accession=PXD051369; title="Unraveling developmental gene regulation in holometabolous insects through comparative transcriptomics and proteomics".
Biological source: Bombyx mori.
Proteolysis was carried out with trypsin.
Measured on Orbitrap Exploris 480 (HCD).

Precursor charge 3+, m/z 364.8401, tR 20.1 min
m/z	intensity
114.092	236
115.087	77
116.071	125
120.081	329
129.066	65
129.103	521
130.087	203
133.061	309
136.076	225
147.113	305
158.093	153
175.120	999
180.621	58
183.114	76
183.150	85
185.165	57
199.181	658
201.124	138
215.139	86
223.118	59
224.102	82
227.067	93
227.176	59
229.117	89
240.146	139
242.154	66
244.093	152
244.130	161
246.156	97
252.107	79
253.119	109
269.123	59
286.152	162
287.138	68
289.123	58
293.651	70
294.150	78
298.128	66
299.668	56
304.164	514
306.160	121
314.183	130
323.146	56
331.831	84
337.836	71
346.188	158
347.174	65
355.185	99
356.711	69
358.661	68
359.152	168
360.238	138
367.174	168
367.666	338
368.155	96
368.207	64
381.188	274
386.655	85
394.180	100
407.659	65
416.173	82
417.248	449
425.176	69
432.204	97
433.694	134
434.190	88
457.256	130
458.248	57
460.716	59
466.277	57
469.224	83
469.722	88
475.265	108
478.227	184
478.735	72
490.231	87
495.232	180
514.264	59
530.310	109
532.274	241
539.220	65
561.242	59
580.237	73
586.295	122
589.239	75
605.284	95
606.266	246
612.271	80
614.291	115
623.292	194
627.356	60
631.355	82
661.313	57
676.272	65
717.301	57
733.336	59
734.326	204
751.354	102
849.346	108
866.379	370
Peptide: M[+15.9949]RQEDLER - 90%
Modified residues: oxidation on M1
Formula: C42H73N15O17S
Mass error: -4.1 ppm
Explained intensity: 23%
Assignments: y(1) = 175.120; y(2) = 304.164; y(3) = 417.248; y(4) = 532.274; y(5) = 661.313; b(3) = 432.204; b(4) = 561.242; b(5) = 676.272; y(1)-NH3 = 158.093; y(2)-H2O = 286.152; y(2)-NH3 = 287.138; y(4)-H2O = 514.264; b(2)-CH4SO = 240.146; b(3)-CH4SO = 368.207; b(5)-CH4SO = 612.271